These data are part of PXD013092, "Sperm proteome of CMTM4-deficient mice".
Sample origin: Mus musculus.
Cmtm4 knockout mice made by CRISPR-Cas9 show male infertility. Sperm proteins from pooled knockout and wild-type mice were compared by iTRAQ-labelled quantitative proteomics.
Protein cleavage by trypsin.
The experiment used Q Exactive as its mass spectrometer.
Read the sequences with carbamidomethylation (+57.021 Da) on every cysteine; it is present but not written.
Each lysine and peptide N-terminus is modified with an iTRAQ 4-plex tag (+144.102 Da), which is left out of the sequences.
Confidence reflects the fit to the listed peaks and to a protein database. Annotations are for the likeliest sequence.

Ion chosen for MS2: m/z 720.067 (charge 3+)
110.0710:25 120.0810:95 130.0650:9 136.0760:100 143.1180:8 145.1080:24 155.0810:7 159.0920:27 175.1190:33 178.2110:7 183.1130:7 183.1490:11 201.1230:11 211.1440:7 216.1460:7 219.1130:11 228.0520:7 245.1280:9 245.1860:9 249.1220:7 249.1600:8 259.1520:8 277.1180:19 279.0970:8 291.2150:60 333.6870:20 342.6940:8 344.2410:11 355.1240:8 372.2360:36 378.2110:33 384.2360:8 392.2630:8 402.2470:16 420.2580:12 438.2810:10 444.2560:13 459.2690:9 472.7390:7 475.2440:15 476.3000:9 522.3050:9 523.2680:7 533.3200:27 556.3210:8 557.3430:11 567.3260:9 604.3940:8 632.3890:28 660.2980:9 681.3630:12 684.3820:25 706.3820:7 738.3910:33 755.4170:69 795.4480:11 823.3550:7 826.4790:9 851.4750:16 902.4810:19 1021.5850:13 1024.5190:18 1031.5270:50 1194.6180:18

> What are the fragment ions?
* 136.08 = immonium Y
* 120.08 = immonium F
* 291.22 = y1
* 738.39 = y5
* 632.39 = b5
* 533.32 = b4
* 145.11 = tag ion
* 277.12 = int(FE)
* 1194.62 = b10
* 1024.52 = b8
* 851.48 = y6
* 402.25 = y2-H2O
* 1021.59 = y8
* 420.26 = y2
* 681.36 = y4
* 795.45 = b6
* 567.33 = y3
* 476.30 = b3
* 604.39 = a5
* 279.10 = int(YD)
* 216.15 = b1
* 249.12 = int(FE-CO)

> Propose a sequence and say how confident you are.
ALFGVYDNIGILGNFEK
Match confidence: almost certain

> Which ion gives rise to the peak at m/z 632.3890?
That's b5 at m/z 632.3890, in other words the first 5 residues (ALFGV), charge 1+.